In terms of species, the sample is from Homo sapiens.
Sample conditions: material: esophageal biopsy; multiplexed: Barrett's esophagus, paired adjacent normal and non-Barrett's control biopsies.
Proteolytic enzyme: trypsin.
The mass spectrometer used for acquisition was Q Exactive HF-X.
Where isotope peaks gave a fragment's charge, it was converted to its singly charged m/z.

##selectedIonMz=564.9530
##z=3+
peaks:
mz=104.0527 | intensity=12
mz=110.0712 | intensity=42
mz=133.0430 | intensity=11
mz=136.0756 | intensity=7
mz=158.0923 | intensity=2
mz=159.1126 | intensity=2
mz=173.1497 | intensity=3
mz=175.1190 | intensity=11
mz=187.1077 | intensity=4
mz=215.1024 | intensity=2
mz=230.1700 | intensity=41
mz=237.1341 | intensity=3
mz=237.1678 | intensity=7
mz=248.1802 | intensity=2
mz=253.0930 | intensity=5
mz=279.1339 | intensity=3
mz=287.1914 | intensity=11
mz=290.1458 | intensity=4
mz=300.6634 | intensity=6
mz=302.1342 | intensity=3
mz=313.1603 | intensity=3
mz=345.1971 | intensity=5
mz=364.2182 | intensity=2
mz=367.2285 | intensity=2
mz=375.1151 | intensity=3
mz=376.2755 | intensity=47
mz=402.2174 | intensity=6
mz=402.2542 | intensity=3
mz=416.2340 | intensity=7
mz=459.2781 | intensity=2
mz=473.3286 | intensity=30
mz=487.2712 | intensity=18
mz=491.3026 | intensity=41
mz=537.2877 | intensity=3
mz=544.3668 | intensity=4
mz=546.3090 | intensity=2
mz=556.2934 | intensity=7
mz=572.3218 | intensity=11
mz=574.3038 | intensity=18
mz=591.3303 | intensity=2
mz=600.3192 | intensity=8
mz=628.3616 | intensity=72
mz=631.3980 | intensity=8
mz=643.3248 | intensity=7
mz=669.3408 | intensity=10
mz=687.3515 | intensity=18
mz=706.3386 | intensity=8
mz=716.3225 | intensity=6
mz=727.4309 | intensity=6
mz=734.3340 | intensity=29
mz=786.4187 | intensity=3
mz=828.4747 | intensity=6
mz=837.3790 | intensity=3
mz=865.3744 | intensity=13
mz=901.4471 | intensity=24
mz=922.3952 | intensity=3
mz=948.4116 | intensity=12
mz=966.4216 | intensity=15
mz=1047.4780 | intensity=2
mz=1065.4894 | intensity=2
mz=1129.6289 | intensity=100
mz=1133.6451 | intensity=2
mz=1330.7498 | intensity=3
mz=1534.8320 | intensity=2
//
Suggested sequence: [TMT6plex]-DAASC[Carbamidomethyl]MTVHDK[TMT6plex], almost certain
Calculated mass: 1691.8377 Da
Share of listed intensity explained: 58%
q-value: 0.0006
Species: Homo sapiens
Residues the ladder does not order: none
Assigned peaks:
104.05	imm. M
110.07	imm. H
133.04	imm. C(cam)
230.17	tag ion
237.13	int(VH)
253.09	int(HD)
345.20	b1
364.22	y4++
376.28	y1
416.23	b2
459.28	a3
487.27	b3
491.30	y2
546.31	a4
556.29	b4-H2O
574.30	b4
628.36	y3
706.34	a5
716.32	b5-H2O
727.43	y4
734.33	b5
828.47	y5
837.38	a6
865.37	b6
948.41	b7-H2O
966.42	b7
1047.48	b8-H2O
1065.49	b8